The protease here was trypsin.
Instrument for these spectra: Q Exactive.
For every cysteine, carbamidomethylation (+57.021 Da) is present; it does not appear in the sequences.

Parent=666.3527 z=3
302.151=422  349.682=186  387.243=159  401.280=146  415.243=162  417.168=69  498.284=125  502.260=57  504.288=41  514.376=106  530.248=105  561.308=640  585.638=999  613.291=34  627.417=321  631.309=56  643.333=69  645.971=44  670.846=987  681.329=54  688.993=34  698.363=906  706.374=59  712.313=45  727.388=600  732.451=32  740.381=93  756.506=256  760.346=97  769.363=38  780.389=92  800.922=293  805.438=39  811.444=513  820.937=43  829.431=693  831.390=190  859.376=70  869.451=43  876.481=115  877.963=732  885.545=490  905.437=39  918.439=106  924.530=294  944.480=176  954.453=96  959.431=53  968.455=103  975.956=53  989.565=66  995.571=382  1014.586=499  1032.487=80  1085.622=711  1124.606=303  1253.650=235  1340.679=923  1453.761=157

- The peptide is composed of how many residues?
  The peptide is 18 residues long.

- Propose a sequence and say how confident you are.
  ELPGFISEEALLHGVETR
How sure: 0.99

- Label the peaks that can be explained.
  585.638 y16^3
670.846 y12^2
1340.679 y12
698.363 y6
877.963 y16^2
829.431 y15^2
561.308 y5
727.388 y13^2
811.444 y7
302.151 internal PGF
995.571 y9
1124.606 y10
924.530 y8
800.922 y14^2
1253.650 y11
349.682 y6^2
1453.761 y13
498.284 y9^2
631.309 internal PGFISE
681.329 y6-NH3
869.451 y16-NH3^2